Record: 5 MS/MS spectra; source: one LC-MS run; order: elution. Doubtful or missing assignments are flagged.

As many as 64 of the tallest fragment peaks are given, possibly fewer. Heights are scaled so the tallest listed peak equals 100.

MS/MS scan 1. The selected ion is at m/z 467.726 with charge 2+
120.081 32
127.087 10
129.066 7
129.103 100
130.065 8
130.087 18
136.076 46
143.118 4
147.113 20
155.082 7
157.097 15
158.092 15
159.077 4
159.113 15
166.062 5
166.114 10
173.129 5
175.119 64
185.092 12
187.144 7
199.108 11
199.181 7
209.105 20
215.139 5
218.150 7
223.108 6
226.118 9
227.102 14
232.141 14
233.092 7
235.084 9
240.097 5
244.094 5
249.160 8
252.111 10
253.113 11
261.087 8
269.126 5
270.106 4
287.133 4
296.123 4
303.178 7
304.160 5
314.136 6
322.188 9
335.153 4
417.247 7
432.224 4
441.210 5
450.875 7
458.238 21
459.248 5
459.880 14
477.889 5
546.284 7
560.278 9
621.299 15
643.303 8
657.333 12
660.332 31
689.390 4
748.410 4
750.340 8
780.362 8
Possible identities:
1. GPSFNQER - 0.45
Explained peaks: 175.119 = y1, 304.160 = y2, 432.224 = y3, 780.362 = y6, 155.082 = b2, 158.092 = y1-NH3, 287.133 = y2-NH3, 127.087 = a2, 120.081 = Imm-F
Likely interfering peptide: SPEYPEGR, 2+, precursor 467.72. Ions: 185.092 = b2, 232.141 = y2, 314.136 = b3, 458.238 = y4, 621.299 = y5, 750.340 = y6

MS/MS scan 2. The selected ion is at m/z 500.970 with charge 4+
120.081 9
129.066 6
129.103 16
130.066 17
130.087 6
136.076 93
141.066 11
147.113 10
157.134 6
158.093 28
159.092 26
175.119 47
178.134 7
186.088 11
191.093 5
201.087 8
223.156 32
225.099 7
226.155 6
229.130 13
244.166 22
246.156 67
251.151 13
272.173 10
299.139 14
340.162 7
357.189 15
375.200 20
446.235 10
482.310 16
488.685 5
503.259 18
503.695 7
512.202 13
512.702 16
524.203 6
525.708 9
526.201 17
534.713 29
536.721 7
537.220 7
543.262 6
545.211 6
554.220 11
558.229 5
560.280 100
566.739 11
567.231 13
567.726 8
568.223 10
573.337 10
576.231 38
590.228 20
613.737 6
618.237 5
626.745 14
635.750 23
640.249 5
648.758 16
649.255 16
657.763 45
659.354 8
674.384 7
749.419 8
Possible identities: no confident match

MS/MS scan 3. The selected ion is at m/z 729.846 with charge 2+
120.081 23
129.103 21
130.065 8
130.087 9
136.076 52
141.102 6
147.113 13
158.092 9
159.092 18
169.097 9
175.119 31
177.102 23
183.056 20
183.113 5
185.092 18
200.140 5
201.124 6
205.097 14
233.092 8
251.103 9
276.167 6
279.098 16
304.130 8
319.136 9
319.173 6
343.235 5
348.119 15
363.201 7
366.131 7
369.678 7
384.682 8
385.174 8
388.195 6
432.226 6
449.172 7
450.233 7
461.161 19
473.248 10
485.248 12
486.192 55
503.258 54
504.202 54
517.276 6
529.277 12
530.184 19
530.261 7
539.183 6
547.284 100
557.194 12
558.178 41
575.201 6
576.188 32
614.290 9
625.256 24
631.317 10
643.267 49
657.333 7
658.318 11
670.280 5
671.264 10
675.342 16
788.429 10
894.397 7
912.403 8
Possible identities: no confident match

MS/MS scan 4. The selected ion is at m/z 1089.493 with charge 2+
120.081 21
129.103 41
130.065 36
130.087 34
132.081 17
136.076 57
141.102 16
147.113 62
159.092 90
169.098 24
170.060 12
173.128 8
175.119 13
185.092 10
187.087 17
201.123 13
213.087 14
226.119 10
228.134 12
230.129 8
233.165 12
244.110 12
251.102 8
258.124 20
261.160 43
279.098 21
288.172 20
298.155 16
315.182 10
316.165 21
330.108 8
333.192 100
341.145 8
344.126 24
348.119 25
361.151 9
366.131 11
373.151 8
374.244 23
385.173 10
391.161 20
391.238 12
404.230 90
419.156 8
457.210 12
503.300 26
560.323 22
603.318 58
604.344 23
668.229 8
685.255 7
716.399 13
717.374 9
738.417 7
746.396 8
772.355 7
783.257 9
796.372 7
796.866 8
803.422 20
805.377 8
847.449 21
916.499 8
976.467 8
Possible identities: none found

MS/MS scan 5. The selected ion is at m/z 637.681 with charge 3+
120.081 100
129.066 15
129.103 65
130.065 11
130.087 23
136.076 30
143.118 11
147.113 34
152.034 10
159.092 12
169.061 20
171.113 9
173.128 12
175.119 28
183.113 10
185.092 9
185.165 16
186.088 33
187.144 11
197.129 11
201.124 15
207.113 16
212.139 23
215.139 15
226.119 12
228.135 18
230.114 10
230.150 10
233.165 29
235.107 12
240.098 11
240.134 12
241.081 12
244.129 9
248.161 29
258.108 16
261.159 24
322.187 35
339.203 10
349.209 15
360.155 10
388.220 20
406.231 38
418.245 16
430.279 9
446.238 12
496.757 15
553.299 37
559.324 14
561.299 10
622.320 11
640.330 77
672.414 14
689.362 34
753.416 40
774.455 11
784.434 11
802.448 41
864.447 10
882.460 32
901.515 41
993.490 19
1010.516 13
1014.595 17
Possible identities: none found

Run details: The sample derives from Homo sapiens. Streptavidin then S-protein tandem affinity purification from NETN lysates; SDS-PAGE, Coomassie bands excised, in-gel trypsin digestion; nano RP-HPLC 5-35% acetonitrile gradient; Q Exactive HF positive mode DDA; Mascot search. The sample: strain: HEK293T; material: cells; genotype: overexpression of SFB-tagged ASF1A; treatment: bait: SFB-ASF1A; extract: tandem affinity purification. Enzymatic digestion was performed using trypsin. Acquisition: HCD on Q Exactive HF.